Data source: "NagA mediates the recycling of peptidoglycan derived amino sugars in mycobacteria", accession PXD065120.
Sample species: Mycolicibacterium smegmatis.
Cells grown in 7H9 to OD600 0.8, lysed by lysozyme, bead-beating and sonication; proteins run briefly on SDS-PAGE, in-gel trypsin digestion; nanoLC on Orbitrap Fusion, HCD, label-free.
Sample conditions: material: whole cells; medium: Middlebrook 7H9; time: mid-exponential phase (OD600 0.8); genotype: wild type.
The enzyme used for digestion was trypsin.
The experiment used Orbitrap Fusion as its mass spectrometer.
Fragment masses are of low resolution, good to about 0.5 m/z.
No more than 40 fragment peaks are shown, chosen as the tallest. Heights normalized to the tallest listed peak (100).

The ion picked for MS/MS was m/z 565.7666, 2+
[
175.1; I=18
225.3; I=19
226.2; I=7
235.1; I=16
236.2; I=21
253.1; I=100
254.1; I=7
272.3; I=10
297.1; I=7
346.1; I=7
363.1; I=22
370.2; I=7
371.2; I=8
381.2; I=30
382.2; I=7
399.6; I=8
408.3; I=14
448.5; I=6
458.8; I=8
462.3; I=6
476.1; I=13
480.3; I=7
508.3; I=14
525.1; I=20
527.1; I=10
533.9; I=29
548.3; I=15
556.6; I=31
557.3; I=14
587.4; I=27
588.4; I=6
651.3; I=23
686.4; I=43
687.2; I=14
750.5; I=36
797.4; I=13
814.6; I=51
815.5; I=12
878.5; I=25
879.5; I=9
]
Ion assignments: 175.1 y1; 225.3 a2; 235.1 b2-H2O; 236.2 b2-NH3; 253.1 b2; 363.1 b3-H2O; 381.2 b3; 382.2 b3 13C; 462.3 b4-H2O; 480.3 b4; 508.3 y8^2; 556.6 prec-H2O^2; 651.3 y5; 750.5 y6; 878.5 y7; 879.5 y7 13C
Leading candidate: DHQVSLM(+15.99)ER (99%)
Molecular formula: C45H75N15O17S
Monoisotopic mass: 1129.5186 Da
Bonds covered: 5 of 8
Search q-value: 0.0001
Organism: Mycolicibacterium smegmatis
Neutral mass: 1129.519 Da